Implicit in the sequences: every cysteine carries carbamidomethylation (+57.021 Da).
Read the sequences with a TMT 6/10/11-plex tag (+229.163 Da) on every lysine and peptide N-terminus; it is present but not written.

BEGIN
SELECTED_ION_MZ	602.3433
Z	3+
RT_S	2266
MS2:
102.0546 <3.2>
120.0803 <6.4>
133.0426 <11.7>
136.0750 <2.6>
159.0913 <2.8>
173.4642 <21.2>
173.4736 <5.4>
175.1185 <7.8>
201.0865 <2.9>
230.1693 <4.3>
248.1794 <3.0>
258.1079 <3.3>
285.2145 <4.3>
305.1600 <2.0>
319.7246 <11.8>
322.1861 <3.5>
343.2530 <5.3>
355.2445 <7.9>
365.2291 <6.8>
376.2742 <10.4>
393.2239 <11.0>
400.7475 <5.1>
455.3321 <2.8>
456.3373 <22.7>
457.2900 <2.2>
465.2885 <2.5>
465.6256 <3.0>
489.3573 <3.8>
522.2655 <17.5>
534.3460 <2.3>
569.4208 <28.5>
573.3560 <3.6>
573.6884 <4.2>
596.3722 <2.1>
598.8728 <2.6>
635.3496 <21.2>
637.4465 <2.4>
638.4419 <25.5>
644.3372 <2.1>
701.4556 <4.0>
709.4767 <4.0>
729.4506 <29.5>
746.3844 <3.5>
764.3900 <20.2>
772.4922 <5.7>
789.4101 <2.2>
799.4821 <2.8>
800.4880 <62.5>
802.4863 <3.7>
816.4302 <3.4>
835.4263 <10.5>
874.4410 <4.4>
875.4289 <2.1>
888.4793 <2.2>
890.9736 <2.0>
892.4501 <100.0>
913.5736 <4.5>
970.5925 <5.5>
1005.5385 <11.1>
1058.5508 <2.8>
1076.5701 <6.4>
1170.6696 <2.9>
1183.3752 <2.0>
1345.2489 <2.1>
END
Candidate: LLICAIGAELEAFR
Posterior probability: 99%
Calculated monoisotopic mass: 1804.0120 Da; Mass error: -2.2 ppm; Bond coverage: 13 of 13; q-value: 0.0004; Protein's organism: Chaetomium thermophilum
Annotation: 102.0546 -> Imm-E; 120.0803 -> Imm-F; 133.0426 -> Imm-C(cam); 175.1185 -> y1+; 201.0865 -> AE internal; 230.1693 -> intact tag; 258.1079 -> GAE internal; 305.1600 -> y2-NH3+; 322.1861 -> y2+; 343.2530 -> b1+; 393.2239 -> y3+; 456.3373 -> b2+; 522.2655 -> y4+; 569.4208 -> b3+; 635.3496 -> y5+; 701.4556 -> a4+; 729.4506 -> b4+; 746.3844 -> y6-H2O+; 764.3900 -> y6+; 772.4922 -> a5+; 800.4880 -> b5+; 835.4263 -> y7+; 874.4410 -> y8-H2O+; 875.4289 -> y8-NH3+; 892.4501 -> y8+; 913.5736 -> b6+; 970.5925 -> b7+; 1005.5385 -> y9+; 1058.5508 -> y10-H2O+; 1076.5701 -> y10+; 1170.6696 -> b9+

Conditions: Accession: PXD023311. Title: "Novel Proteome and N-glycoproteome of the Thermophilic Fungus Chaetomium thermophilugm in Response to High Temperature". Derived from Thermochaetoides thermophila. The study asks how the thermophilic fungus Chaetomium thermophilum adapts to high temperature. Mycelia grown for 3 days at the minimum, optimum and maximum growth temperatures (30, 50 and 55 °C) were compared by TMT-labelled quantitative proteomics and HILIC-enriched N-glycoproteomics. Sample conditions: strain: CGMCC 3.17990; material: mycelium; medium: CCM medium; time: 3 days growth; temperature: 30, 50 and 55 °C mixed in one TMT set; fraction: 2. Digest: trypsin. Instrument used: Q Exactive Plus. Fragmentation used: HCD.